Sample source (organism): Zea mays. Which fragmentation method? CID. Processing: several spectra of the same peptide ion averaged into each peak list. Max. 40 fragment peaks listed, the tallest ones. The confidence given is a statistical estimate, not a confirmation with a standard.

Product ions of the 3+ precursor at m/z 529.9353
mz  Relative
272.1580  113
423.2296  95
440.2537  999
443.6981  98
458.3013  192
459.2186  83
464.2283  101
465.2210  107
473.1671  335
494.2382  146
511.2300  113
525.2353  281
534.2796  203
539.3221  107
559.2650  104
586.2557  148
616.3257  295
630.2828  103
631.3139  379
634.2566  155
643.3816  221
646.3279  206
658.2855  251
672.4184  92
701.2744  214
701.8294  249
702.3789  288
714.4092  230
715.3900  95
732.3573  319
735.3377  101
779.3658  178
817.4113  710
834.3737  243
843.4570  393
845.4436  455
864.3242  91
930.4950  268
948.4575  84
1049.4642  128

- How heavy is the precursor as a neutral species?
  1586.784 Da, where the mass equals 3 times (m/z − 1.00728).

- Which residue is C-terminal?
  The residue is arginine (R).

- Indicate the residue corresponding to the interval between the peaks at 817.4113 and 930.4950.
  The distance between the peaks is 113.0837, which fits the residue mass of leucine or isoleucine (L/I), 113.0841.

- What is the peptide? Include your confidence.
  GKGDYHIDYVPAPR [0.99]

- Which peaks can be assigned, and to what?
  423.23 [y4-NH3+], 440.25 [y4+], 443.70 [b8++], 473.17 [GDYH internal], 525.24 [b9++], 534.28 [y9++], 539.32 [y5+], 630.28 [a6+], 658.29 [b6+], 701.83 [y12++], 702.38 [y6+], 817.41 [y7+], 930.50 [y8+], 1049.46 [b9+]

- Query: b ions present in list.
  b6, b8 and b9.

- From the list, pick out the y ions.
  y4, y5, y6, y7, y8, y9 and y12.

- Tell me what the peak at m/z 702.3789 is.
  m/z 702.3789 is assigned as y6+, that is, the last 6 residues (YVPAPR), charge 1+.